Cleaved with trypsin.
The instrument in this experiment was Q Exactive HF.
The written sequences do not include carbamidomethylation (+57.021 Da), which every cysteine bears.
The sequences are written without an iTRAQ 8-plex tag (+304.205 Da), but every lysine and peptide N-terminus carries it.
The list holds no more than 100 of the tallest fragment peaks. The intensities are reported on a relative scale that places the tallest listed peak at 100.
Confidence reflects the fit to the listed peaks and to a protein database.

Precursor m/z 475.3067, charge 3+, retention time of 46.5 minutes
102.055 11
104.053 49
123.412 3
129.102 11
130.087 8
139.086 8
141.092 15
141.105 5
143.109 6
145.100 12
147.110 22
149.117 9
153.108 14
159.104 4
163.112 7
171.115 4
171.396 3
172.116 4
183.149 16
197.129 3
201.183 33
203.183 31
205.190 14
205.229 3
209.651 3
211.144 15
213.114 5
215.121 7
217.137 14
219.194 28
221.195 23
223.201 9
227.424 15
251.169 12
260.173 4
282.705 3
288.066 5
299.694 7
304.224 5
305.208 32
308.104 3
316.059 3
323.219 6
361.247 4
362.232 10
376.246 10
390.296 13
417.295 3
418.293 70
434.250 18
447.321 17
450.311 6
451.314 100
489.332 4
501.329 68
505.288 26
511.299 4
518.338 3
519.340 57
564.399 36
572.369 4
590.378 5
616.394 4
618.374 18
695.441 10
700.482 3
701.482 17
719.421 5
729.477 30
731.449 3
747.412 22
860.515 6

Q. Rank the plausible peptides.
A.
- ITPLMIK | 0.98

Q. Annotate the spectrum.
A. 104.05 immonium M | 183.15 PL-CO internal | 211.14 PL internal | 282.71 y2^2 | 305.21 cleaved tag | 390.30 a1 | 418.29 b1 | 451.31 y1 | 501.33 b2-H2O | 519.34 b2 | 564.40 y2 | 616.39 b3 | 695.44 y3 | 701.48 a4 | 729.48 b4 | 860.52 b5

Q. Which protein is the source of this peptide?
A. Selenide, water dikinase 2 (SEPHS2, A0A452FDD5), residues 189 to 195; it is shared, with other genes numbering 2.